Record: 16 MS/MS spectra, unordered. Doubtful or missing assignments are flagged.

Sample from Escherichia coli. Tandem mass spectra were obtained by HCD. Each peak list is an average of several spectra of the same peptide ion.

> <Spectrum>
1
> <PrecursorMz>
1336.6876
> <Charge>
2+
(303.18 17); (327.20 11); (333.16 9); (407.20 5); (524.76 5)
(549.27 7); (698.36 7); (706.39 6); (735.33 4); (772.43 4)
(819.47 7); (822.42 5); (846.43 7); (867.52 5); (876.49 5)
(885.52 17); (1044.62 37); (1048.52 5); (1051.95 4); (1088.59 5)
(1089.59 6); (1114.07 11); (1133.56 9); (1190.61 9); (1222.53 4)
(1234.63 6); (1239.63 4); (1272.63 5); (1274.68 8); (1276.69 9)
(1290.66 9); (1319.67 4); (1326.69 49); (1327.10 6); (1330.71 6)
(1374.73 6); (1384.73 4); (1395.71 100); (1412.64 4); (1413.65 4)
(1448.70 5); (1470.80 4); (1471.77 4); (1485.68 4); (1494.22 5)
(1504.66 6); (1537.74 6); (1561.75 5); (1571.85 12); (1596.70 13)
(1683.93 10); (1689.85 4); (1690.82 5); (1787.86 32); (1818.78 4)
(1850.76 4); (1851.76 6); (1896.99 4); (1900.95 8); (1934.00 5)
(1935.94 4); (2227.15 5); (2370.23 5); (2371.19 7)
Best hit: AFNLPTKLPEGYHTLTLTQEDQR - 90%
Chemical formula: C119H186N32O38
Explained peaks: 303.18 -> y2, 327.20 -> internal-PTK, 333.16 -> b3, 772.43 -> b7, 867.52 -> b8-H2O, 885.52 -> b8, 1114.07 -> y19 2+, 1561.75 -> y13, 1690.82 -> y14, 1787.86 -> y15, 1896.99 -> b17, 1900.95 -> y16, 2227.15 -> y19, 2370.23 -> b21

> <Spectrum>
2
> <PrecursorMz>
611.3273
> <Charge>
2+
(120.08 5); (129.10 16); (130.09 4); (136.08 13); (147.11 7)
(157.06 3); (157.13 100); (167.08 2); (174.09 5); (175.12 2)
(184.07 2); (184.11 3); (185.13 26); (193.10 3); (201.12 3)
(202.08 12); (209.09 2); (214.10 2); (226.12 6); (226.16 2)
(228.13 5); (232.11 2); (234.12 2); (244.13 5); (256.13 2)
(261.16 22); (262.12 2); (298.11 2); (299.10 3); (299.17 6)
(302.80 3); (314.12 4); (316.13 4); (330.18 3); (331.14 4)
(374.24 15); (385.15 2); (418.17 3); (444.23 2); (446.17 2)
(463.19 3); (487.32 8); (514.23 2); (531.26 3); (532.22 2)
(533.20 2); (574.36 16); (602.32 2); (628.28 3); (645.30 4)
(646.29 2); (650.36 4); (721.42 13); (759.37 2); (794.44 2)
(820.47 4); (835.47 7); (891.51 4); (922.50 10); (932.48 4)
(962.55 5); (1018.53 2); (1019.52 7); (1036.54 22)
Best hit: AIN(+0.98)SNFSLLNK - 98%
Chemical formula: C54H88N14O18
Explained peaks: 120.08 -> imm F, 129.10 -> y1-H2O, 130.09 -> y1-NH3, 147.11 -> y1, 157.13 -> a2, 174.09 -> internal-SN-CO, 184.07 -> internal-SN-H2O, 185.13 -> b2, 201.12 -> internal-SL, 202.08 -> internal-SN, 228.13 -> internal-LN, 234.12 -> internal-NF-CO, 244.13 -> y2-NH3, 261.16 -> y2, 262.12 -> internal-NF, 374.24 -> y3, 487.32 -> y4, 574.36 -> y5, 602.32 -> precursor-H2O 2+, 721.42 -> y6, 835.47 -> y7, 922.50 -> y8, 1019.52 -> y9-H2O

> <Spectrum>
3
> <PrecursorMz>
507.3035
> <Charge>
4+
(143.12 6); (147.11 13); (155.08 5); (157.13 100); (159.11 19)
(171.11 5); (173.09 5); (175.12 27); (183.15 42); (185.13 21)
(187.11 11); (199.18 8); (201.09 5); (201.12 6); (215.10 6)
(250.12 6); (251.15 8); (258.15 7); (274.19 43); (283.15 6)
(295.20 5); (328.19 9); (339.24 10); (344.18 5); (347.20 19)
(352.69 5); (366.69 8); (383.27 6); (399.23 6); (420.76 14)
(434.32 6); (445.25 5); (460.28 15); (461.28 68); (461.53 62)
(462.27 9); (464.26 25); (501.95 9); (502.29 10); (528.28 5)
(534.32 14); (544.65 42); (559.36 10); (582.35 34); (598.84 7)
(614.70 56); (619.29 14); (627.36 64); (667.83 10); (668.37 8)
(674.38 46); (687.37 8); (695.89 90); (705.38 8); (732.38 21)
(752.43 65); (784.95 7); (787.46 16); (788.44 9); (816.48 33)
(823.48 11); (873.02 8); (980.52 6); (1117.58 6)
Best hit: AIPLKLHGENIPARLEVR - 99%
Chemical formula: C91H156N28O24
Explained peaks: 157.13 -> a2, 175.12 -> y1, 185.13 -> b2, 251.15 -> internal-LH, 274.19 -> y2, 339.24 -> internal-PLK, 420.76 -> y7 2+, 461.28 -> y16 4+, 461.53 -> y16 4+ M+1, 464.26 -> y12 3+, 501.95 -> y13 3+, 502.29 -> y13 3+ M+1, 534.32 -> y9 2+, 544.65 -> y14 3+, 582.35 -> y15 3+, 598.84 -> y10 2+, 614.70 -> y16 3+, 627.36 -> y11 2+, 687.37 -> y12-NH3 2+, 695.89 -> y12 2+, 752.43 -> y13 2+, 816.48 -> y14 2+, 823.48 -> y7-NH3, 873.02 -> y15 2+

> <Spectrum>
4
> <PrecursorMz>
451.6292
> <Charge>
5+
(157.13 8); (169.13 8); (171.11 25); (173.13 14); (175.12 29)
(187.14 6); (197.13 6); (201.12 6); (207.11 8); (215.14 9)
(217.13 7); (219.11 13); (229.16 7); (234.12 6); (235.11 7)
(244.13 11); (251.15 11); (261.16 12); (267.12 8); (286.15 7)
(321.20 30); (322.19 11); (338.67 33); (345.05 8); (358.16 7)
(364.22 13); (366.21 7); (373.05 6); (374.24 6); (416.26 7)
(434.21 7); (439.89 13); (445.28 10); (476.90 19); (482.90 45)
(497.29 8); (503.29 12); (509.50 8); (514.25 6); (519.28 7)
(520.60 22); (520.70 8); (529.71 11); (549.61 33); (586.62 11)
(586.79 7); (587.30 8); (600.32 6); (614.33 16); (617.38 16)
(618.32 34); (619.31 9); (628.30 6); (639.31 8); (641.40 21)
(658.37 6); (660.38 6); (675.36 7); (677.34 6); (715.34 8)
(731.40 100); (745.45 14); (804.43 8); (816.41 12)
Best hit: ALHTGQSLEQIERDTERDR - 90%
Chemical formula: C91H152N32O35
Explained peaks: 157.13 -> a2, 175.12 -> y1, 322.19 -> b3, 338.67 -> y5 2+, 439.89 -> y10 3+, 482.90 -> y11 3+, 520.60 -> y12 3+, 549.61 -> y13 3+, 586.79 -> y9-NH3 2+, 587.30 -> y9-NH3 2+ M+1, 677.34 -> b7-H2O, 715.34 -> y11-NH3 2+

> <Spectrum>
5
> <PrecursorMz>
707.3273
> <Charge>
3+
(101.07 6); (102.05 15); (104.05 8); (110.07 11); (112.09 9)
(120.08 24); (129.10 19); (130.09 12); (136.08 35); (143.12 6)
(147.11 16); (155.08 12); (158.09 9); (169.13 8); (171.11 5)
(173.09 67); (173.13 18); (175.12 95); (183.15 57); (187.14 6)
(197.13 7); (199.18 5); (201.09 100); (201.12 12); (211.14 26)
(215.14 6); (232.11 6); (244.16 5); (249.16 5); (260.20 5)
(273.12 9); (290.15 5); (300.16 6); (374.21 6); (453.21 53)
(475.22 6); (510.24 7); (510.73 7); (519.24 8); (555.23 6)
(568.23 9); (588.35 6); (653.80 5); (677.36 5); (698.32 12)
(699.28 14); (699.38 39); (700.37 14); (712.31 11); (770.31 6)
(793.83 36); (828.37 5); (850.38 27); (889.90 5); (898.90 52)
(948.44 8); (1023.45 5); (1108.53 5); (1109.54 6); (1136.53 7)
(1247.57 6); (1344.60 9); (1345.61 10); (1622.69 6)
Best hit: AEVPLYTSM(+15.99)LTQAMDYDR - 90%
Chemical formula: C91H142N22O32S2
Explained peaks: 101.07 -> imm Q, 102.05 -> imm E, 104.05 -> imm M, 112.09 -> imm R-NH3, 136.08 -> imm Y, 158.09 -> y1-NH3, 169.13 -> internal-VP-CO, 173.09 -> a2, 175.12 -> y1, 183.15 -> internal-PL-CO, 187.14 -> internal-LT-CO, 197.13 -> internal-VP, 201.09 -> b2, 211.14 -> internal-PL, 215.14 -> internal-LT, 273.12 -> y2-NH3, 290.15 -> y2, 300.16 -> b3, 374.21 -> internal-PLY, 453.21 -> y3, 568.23 -> y4, 699.28 -> y5, 770.31 -> y6

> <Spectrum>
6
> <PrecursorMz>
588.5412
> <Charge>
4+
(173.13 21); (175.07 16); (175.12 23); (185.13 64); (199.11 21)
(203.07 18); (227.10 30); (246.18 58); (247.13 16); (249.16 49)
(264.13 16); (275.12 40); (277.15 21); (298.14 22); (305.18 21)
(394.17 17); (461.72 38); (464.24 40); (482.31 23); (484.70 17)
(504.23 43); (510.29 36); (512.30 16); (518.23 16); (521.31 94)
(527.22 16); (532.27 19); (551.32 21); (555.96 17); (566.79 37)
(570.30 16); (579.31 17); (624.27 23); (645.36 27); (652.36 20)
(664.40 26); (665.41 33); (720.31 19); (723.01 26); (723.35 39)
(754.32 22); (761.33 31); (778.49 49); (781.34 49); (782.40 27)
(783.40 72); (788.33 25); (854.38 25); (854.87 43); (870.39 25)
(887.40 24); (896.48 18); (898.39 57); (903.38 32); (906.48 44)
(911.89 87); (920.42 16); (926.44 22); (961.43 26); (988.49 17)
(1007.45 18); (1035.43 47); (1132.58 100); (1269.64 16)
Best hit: AIDSINGHHHHPEWNFNVVK - 90%
Chemical formula: C106H151N33O29
Explained peaks: 173.13 -> y3 2+, 185.13 -> b2, 246.18 -> y2, 527.22 -> internal-PEWN, 566.79 -> y9 2+, 723.01 -> y18 3+, 723.35 -> y18 3+ M+1, 788.33 -> internal-PEWNFN, 906.48 -> y7, 926.44 -> y15 2+, 1132.58 -> y9, 1269.64 -> y10

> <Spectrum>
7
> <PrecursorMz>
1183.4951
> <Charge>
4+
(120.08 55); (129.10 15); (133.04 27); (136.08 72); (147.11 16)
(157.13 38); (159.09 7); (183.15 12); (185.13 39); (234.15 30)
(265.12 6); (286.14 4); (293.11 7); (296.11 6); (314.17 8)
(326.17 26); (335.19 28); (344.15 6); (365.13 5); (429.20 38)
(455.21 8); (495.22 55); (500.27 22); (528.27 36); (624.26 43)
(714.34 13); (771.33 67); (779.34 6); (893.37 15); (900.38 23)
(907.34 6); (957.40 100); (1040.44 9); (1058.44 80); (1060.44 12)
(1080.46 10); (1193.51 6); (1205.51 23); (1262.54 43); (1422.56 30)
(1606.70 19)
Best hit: ALEDVWDYSYQHVPYYGTNTPIDEC(+57.02)YEC(+57.02)GFTGEFEC(+57.02)TSK - 90%
Chemical formula: C210H288N48O72S3
Explained peaks: 120.08 -> imm F, 129.10 -> y1-H2O, 133.04 -> imm C(cam), 136.08 -> imm Y, 147.11 -> y1, 157.13 -> a2, 185.13 -> b2, 234.15 -> y2, 265.12 -> internal-YE-CO, 293.11 -> internal-YE, 314.17 -> b3, 326.17 -> internal-PID, 335.19 -> y3, 344.15 -> internal-EDV, 365.13 -> internal-C(+57.02)GF, 429.20 -> b4, 455.21 -> internal-PIDE, 495.22 -> y4, 500.27 -> a5, 528.27 -> b5, 624.26 -> y5, 714.34 -> b6, 771.33 -> y6, 900.38 -> y7, 957.40 -> y8, 1040.44 -> y9-H2O, 1058.44 -> y9, 1193.51 -> b20-NH3 2+, 1205.51 -> y10, 1262.54 -> y11, 1422.56 -> y12, 1606.70 -> b13

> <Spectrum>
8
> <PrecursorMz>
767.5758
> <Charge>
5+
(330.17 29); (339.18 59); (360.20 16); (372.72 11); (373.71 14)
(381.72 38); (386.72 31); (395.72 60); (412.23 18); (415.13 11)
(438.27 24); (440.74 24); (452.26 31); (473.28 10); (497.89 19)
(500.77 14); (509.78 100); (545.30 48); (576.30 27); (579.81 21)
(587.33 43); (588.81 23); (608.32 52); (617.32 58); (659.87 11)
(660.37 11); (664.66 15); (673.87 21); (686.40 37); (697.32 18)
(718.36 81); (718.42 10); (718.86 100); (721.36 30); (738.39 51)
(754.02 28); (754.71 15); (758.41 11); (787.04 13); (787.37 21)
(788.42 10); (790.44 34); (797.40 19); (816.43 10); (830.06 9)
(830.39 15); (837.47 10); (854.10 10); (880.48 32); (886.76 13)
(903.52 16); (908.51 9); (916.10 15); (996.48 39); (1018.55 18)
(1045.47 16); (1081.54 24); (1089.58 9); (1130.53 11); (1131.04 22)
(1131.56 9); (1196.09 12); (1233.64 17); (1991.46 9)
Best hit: ANRPHTLIDASGLEVGLPDRQM(+15.99)GNS(+79.97)EVGHVNLGAGR - 99%
Chemical formula: C156H258N53O56PS
Explained peaks: 330.17 -> b6-H2O 2+, 339.18 -> b6 2+, 360.20 -> y4, 386.72 -> b7-H2O 2+, 395.72 -> b7 2+, 412.23 -> y8 2+, 440.74 -> y9 2+, 452.26 -> b8 2+, 473.28 -> y5, 500.77 -> b9-H2O 2+, 509.78 -> b9 2+, 545.30 -> b10 2+, 576.30 -> b5, 579.81 -> b11-H2O 2+, 587.33 -> y6, 588.81 -> b11 2+, 608.32 -> b12-H2O 2+, 617.32 -> b12 2+, 673.87 -> b13 2+, 686.40 -> y7, 697.32 -> y19 3+, 738.39 -> b14 2+, 754.02 -> y21 3+, 787.04 -> y22 3+, 787.37 -> y22 3+ M+1, 790.44 -> b7, 816.43 -> b16 2+, 830.06 -> y23 3+, 830.39 -> y23 3+ M+1, 880.48 -> y9, 886.76 -> y25 3+, 903.52 -> b8, 996.48 -> y19-H3PO4 2+, 1018.55 -> b9, 1045.47 -> y19 2+, 1081.54 -> y21-H3PO4 2+, 1089.58 -> b10, 1130.53 -> y21 2+, 1131.04 -> y21 2+ M+1, 1131.56 -> y21 2+ M+2, 1233.64 -> b12

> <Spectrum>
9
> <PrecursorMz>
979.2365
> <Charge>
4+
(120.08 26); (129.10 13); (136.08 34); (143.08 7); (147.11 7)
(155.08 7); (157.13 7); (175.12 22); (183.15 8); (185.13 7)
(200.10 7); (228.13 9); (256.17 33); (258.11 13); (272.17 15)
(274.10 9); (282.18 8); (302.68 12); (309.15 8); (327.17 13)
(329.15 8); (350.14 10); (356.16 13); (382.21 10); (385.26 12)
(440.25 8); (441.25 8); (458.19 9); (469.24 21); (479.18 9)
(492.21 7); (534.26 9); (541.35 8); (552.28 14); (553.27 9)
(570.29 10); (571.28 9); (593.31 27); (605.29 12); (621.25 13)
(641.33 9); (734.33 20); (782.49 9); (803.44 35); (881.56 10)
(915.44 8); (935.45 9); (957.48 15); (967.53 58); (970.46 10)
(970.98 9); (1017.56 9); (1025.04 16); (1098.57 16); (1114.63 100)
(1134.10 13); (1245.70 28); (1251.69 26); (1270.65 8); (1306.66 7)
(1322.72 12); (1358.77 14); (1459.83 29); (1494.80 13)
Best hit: AAIYDAEPGSNLTASGEAFDPTQLTAAHPTLPIPSYAR - 90%
Chemical formula: C174H265N45O58
Explained peaks: 120.08 -> imm F, 136.08 -> imm Y, 143.08 -> b2, 155.08 -> internal-PG, 157.13 -> internal-AI-CO, 175.12 -> y1, 185.13 -> internal-AI, 228.13 -> internal-NL, 256.17 -> b3, 258.11 -> internal-GEA, 274.10 -> internal-SGE, 309.15 -> internal-PTQ-H2O, 327.17 -> internal-PTQ, 350.14 -> internal-YDA, 356.16 -> internal-PGSN, 440.25 -> internal-PTQL, 469.24 -> internal-PGSNL, 479.18 -> internal-YDAE, 534.26 -> b5, 570.29 -> internal-PGSNLT, 593.31 -> y5, 605.29 -> b6, 734.33 -> b7, 803.44 -> y7, 915.44 -> y35 4+, 967.53 -> y18 2+, 1017.56 -> y9, 1025.04 -> y19 2+, 1098.57 -> y20 2+, 1114.63 -> y10, 1134.10 -> y21 2+, 1251.69 -> y11, 1270.65 -> y24 2+, 1322.72 -> y12, 1494.80 -> y14

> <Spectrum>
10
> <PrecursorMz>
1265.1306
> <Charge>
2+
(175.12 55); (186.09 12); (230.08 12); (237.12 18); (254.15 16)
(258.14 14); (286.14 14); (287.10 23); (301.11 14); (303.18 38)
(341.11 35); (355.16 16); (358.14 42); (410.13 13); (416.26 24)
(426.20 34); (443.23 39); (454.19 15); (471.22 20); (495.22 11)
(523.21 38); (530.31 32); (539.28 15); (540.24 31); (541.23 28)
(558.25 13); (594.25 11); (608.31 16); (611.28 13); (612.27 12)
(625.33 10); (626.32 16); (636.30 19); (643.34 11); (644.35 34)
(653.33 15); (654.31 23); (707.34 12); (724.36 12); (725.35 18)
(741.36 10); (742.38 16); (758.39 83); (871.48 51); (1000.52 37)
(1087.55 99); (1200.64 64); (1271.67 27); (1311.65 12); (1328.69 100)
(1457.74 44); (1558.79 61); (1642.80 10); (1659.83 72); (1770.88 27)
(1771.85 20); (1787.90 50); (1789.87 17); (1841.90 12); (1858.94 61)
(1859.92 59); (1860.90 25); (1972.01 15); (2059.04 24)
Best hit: ANDGISLAQTTEGALSEINNNLQR - 99%
Chemical formula: C103H173N33O41
Explained peaks: 175.12 -> y1, 186.09 -> b2, 230.08 -> internal-ND, 258.14 -> internal-GIS, 286.14 -> internal-DGI, 287.10 -> internal-NDG, 301.11 -> b3, 303.18 -> y2, 341.11 -> b4-NH3, 358.14 -> b4, 416.26 -> y3, 443.23 -> a5, 454.19 -> b5-NH3, 471.22 -> b5, 530.31 -> y4, 540.24 -> b6-H2O, 541.23 -> b6-NH3, 558.25 -> b6, 644.35 -> y5, 653.33 -> b7-H2O, 654.31 -> b7-NH3, 724.36 -> b8-H2O, 725.35 -> b8-NH3, 741.36 -> y6-NH3, 742.38 -> b8, 758.39 -> y6, 871.48 -> y7, 1000.52 -> y8, 1087.55 -> y9, 1200.64 -> y10, 1271.67 -> y11, 1328.69 -> y12, 1457.74 -> y13, 1558.79 -> y14, 1642.80 -> y15-NH3, 1659.83 -> y15, 1770.88 -> y16-NH3, 1771.85 -> y16-NH3 M+1, 1787.90 -> y16, 1841.90 -> y17-NH3, 1858.94 -> y17, 1859.92 -> y17 M+1, 1860.90 -> y17 M+2, 1972.01 -> y18, 2059.04 -> y19

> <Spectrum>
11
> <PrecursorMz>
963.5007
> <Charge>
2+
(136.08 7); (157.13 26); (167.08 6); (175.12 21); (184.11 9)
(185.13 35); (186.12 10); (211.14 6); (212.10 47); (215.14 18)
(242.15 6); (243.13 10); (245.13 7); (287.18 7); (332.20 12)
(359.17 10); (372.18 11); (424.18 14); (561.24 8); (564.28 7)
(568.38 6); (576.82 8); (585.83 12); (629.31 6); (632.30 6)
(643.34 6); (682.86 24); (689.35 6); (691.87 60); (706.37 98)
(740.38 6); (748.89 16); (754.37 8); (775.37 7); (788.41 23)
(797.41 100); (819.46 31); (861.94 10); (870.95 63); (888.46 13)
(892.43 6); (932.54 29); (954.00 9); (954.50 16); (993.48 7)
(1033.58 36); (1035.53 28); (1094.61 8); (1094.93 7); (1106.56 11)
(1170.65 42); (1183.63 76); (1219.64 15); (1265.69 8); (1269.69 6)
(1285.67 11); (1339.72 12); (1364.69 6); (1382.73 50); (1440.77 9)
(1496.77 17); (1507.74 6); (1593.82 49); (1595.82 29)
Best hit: AIFPN(+0.98)PDHTLLPGMFVR - 99%
Chemical formula: C90H136N22O23S
Explained peaks: 157.13 -> a2, 175.12 -> y1, 185.13 -> b2, 211.14 -> internal-LP, 215.14 -> internal-TL, 245.13 -> internal-FP, 332.20 -> b3, 564.28 -> internal-PDHTL, 576.82 -> y10-H2O 2+, 585.83 -> y10 2+, 643.34 -> y11 2+, 682.86 -> y12-H2O 2+, 689.35 -> y6-NH3, 691.87 -> y12 2+, 706.37 -> y6, 740.38 -> y13-H2O 2+, 819.46 -> y7, 932.54 -> y8, 954.50 -> precursor-H2O 2+, 1033.58 -> y9, 1170.65 -> y10, 1285.67 -> y11, 1382.73 -> y12

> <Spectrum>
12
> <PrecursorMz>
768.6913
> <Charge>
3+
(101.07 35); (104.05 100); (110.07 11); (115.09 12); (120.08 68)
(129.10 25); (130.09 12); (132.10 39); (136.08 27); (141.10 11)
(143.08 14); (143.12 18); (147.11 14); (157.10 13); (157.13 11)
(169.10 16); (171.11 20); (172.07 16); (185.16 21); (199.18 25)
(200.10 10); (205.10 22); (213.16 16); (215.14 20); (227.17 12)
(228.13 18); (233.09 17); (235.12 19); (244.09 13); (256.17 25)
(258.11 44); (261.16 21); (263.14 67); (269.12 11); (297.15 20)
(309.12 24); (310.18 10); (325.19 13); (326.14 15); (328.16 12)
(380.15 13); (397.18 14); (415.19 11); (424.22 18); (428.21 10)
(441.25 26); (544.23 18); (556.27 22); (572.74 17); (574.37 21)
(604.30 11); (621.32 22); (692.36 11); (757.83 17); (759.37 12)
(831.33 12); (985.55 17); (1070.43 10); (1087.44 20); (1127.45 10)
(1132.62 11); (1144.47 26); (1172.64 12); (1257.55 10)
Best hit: AALNADC(+57.02)DGQAGLQELAGNATML - 90%
Chemical formula: C93H154N28O36S2
Explained peaks: 101.07 -> imm Q, 104.05 -> imm M, 115.09 -> a2, 132.10 -> y1, 143.08 -> b2, 256.17 -> b3, 263.14 -> y2, 424.22 -> b5-NH3, 428.21 -> internal-GLQE, 441.25 -> b5, 556.27 -> b6, 831.33 -> b8, 1070.43 -> b11-NH3, 1087.44 -> b11, 1127.45 -> b12-NH3, 1144.47 -> b12, 1257.55 -> b13

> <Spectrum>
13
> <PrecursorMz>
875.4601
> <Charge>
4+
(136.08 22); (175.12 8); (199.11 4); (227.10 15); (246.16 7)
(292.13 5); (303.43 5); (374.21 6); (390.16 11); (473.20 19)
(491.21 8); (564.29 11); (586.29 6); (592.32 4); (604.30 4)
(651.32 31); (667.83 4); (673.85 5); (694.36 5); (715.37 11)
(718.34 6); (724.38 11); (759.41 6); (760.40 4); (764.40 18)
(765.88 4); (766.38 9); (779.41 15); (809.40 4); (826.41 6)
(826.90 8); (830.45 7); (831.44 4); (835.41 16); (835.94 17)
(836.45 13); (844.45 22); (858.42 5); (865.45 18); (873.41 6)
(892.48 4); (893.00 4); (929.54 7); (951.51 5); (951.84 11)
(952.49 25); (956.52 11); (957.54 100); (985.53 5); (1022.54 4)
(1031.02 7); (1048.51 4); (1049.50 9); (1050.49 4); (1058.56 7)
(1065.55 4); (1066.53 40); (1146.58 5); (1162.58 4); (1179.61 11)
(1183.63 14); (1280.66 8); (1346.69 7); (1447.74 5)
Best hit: AAYQNVLTREPTNADAILGLTEVDIAAGDKAAAR - 90%
Chemical formula: C150H248N44O52
Explained peaks: 136.08 -> imm Y, 175.12 -> y1, 246.16 -> y2, 694.36 -> y14 2+, 759.41 -> y8, 760.40 -> b7, 779.41 -> y16 2+, 830.45 -> y9, 831.44 -> y9 M+1, 858.42 -> b16 2+, 892.48 -> y18 2+, 951.51 -> y28 3+, 951.84 -> y28 3+ M+1, 985.53 -> y20 2+, 1022.54 -> y30 3+, 1058.56 -> y11, 1146.58 -> b10, 1162.58 -> b22-H2O 2+

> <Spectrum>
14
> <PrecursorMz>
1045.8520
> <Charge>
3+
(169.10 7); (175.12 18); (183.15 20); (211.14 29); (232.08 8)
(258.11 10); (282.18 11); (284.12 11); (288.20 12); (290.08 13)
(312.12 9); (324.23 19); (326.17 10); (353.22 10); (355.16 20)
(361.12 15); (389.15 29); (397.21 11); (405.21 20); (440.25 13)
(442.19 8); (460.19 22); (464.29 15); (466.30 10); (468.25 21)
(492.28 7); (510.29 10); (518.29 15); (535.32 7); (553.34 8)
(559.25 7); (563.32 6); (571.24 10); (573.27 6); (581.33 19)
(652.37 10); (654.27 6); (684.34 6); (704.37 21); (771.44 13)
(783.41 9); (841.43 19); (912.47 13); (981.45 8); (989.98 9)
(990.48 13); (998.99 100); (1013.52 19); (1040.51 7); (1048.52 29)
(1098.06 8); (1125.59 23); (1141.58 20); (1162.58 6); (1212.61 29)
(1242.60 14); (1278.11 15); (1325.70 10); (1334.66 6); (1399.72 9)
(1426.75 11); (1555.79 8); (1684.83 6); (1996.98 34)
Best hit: ADAPLLAC(+57.02)EVVPSQEETLAQTAHWITER - 99%
Chemical formula: C136H215N37O46S
Explained peaks: 169.10 -> internal-AP, 175.12 -> y1, 183.15 -> internal-PL-CO, 211.14 -> internal-PL, 232.08 -> internal-AC(+57.02), 258.11 -> b3, 282.18 -> internal-APL, 284.12 -> internal-DAP, 290.08 -> internal-C(+57.02)E, 324.23 -> internal-PLL, 355.16 -> b4, 361.12 -> internal-AC(+57.02)E, 389.15 -> internal-C(+57.02)EV, 397.21 -> internal-DAPL, 405.21 -> y3, 440.25 -> a5, 442.19 -> internal-PSQE, 460.19 -> internal-AC(+57.02)EV, 468.25 -> b5, 518.29 -> y4, 553.34 -> a6, 563.32 -> b6-H2O, 571.24 -> internal-PSQEE, 581.33 -> b6, 652.37 -> b7, 684.34 -> internal-PLLAC(+57.02)E, 704.37 -> y5, 841.43 -> y6, 912.47 -> y7, 989.98 -> y17-H2O 2+, 990.48 -> y17-NH3 2+, 998.99 -> y17 2+, 1013.52 -> y8, 1040.51 -> b10, 1048.52 -> y18 2+, 1098.06 -> y19 2+, 1141.58 -> y9, 1162.58 -> y20 2+, 1212.61 -> y10, 1242.60 -> y21 2+, 1278.11 -> y22 2+, 1325.70 -> y11, 1334.66 -> y23 2+, 1426.75 -> y12, 1555.79 -> y13, 1684.83 -> y14, 1996.98 -> y17

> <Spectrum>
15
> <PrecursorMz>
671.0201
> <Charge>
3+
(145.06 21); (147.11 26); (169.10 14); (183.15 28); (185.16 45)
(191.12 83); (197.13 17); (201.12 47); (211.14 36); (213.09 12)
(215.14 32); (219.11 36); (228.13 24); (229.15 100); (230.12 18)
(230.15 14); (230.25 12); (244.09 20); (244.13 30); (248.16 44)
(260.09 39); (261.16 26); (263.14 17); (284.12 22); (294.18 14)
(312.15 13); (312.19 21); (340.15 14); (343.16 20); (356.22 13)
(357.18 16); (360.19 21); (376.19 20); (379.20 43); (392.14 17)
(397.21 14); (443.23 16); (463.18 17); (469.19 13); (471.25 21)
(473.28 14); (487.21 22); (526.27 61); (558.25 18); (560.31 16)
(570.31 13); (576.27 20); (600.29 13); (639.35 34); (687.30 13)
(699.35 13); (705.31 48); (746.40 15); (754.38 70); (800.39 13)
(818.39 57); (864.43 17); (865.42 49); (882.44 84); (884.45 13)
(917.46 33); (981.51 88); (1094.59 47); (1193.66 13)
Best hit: AFEDLELVIVQDIFMTK - 99%
Chemical formula: C93H147N19O28S
Explained peaks: 147.11 -> y1, 191.12 -> a2, 219.11 -> b2, 228.13 -> internal-VQ, 230.15 -> y2-H2O, 244.09 -> internal-QD, 248.16 -> y2, 261.16 -> internal-IF, 343.16 -> internal-VQD, 356.22 -> internal-LEL, 357.18 -> internal-QDI, 376.19 -> internal-DIF, 379.20 -> y3, 392.14 -> internal-FED, 463.18 -> b4, 471.25 -> internal-DLEL, 487.21 -> internal-EDLE, 526.27 -> y4, 558.25 -> b5-H2O, 576.27 -> b5, 639.35 -> y5, 687.30 -> b6-H2O, 705.31 -> b6, 754.38 -> y6, 800.39 -> b7-H2O, 818.39 -> b7, 864.43 -> y7-H2O, 865.42 -> y7-NH3, 882.44 -> y7, 917.46 -> b8, 981.51 -> y8, 1094.59 -> y9, 1193.66 -> y10

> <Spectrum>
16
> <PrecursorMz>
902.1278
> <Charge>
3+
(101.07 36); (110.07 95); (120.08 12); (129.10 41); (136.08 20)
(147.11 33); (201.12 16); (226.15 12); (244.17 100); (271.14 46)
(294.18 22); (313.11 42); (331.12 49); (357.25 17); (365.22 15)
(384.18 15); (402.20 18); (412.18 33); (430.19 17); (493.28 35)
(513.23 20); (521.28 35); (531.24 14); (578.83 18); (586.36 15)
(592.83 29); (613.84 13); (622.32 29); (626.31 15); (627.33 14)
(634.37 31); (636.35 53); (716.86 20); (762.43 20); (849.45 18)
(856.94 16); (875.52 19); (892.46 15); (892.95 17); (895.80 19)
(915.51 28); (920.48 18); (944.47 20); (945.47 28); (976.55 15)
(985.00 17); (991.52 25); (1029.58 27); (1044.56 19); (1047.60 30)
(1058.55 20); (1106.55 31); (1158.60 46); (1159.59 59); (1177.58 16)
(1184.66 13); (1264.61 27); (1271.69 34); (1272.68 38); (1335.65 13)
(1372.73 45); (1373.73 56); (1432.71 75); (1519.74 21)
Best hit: AAQLHIQITAHSPASADAAN(+0.98)IEQAFK - 80%; alternatively AAQLHIQ(+0.98)ITAHSPASADAANIEQAFK - 20%
Explained peaks (top candidate): 101.07 -> imm Q, 110.07 -> imm H, 120.08 -> imm F, 129.10 -> y1-H2O, 147.11 -> y1, 271.14 -> b3, 294.18 -> y2, 365.22 -> y3, 493.28 -> y4, 513.23 -> internal-PASADA, 521.28 -> b5, 592.83 -> b11 2+, 622.32 -> y5, 634.37 -> b6, 636.35 -> b12 2+, 762.43 -> b7, 856.94 -> b17 2+, 892.46 -> b18 2+, 892.95 -> b18 2+ M+1, 1029.58 -> b10-H2O, 1047.60 -> b10, 1106.55 -> b22 2+, 1184.66 -> b11, 1271.69 -> b12, 1272.68 -> b12 M+1